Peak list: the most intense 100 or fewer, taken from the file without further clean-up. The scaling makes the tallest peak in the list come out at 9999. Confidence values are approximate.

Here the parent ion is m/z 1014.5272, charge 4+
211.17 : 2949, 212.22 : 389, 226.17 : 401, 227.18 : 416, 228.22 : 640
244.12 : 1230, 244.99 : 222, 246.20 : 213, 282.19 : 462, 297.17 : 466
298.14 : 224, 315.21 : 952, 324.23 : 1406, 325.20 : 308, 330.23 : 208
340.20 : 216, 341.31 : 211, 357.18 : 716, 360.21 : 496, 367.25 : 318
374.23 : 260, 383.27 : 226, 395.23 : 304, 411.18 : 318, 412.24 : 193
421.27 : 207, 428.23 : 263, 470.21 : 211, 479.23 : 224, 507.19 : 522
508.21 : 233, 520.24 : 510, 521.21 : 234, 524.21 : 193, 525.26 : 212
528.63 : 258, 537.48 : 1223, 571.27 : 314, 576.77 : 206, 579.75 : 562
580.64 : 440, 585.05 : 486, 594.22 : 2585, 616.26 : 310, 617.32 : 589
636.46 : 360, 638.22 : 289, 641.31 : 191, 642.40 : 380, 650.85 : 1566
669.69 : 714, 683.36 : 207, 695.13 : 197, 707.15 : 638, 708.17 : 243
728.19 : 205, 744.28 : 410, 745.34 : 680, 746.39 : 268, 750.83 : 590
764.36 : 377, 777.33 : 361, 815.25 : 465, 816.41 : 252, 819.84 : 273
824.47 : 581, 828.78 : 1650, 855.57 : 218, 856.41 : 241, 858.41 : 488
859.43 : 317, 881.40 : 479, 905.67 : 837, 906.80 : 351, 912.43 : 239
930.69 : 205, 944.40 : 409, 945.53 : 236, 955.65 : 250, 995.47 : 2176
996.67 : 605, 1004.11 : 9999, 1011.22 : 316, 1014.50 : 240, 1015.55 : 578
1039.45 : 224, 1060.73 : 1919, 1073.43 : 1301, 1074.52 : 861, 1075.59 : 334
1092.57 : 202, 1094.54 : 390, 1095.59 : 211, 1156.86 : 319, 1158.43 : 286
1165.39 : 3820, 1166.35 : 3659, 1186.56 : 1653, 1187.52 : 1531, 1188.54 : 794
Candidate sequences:
1. FSLMHQAEELLINEAPIIPVYFYNQVHLQNEQVK: 99%
Modifications: none
Chemical formula: C187H284N46O53S
Calculated monoisotopic mass: 4054.0663 Da
Precursor error: +3.3 ppm
Matched intensity: 34%
Bond coverage: 16 of 33
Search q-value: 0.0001
Source protein: Dipeptide-binding protein DppE (dppE, P26906)
Position in protein: 492-525
Neutral mass: 4054.080 Da
Annotation: 374.23: y_3 | 617.32: y_5 | 745.34: y_6 | 858.41: y_7 | 995.47: y_8 | 1094.54: y_9 | 905.67: y_14(2+) | 1165.39: y_19(2+) | 479.23: b_4 | 616.26: b_5 | 744.28: b_6 | 815.25: b_7 | 944.40: b_8 | 1073.43: b_9 | 537.48: b_9(2+) | 1186.56: b_10 | 594.22: b_10(2+) | 828.78: b_14(2+) | 746.39: y_6+i | 816.41: b_7+i | 859.43: y_7+i | 945.53: b_8+i | 996.67: y_8+i | 1074.52: b_9+i | 1095.59: y_9+i | 1187.52: b_10+i

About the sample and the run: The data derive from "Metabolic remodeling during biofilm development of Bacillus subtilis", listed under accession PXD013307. Source species: Bacillus subtilis subsp. subtilis NCIB 3610 = ATCC 6051 = DSM 10. Time-resolved study of metabolic remodeling during pellicle biofilm development in Bacillus subtilis, combining metabolomics, transcriptomics and proteomics. Biofilm cells were sampled at time points from 8 to 32 hours of growth; these runs are proteomic analyses of late biofilm time points. The sample: strain: NCIB 3610; material: pellicle biofilm cells; time: 32 h. The proteins underwent trypsin digestion. Fragmented by HCD. Fragments were measured at unit resolution, so match them within 0.5 m/z.